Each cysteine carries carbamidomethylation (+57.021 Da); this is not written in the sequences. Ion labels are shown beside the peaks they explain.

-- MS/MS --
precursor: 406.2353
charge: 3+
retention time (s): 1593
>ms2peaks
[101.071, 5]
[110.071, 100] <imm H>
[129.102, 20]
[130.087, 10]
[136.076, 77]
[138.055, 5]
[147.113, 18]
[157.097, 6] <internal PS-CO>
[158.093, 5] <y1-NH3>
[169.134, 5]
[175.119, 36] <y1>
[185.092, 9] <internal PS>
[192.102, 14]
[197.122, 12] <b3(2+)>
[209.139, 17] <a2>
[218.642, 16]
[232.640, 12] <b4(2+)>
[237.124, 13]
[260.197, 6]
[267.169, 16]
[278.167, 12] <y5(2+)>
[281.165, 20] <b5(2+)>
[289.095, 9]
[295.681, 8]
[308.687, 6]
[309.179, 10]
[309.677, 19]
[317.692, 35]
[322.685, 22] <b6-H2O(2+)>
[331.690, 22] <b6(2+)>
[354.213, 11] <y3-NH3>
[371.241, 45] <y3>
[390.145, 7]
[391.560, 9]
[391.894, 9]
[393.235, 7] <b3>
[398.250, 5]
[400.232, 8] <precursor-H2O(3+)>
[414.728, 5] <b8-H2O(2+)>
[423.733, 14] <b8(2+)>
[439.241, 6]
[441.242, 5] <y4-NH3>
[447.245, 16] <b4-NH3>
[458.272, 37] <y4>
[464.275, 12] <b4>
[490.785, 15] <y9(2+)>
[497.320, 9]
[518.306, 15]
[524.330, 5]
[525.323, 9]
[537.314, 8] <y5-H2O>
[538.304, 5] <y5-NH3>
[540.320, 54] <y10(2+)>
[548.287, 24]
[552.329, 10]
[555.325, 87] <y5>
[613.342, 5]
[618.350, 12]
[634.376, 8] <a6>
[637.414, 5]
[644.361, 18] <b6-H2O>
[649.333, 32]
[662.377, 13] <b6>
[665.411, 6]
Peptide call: HVRAPTPSPVR (prob. 0.99)
Calculated monoisotopic mass: 1215.6836 Da; Intensity explained: 58%; Precursor neutral mass: 1215.684 Da

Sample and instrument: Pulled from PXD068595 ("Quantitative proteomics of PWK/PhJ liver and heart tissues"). The biological source of the sample is Mus musculus. enzyme=trypsin. Instrument: Orbitrap Exploris 480, HCD.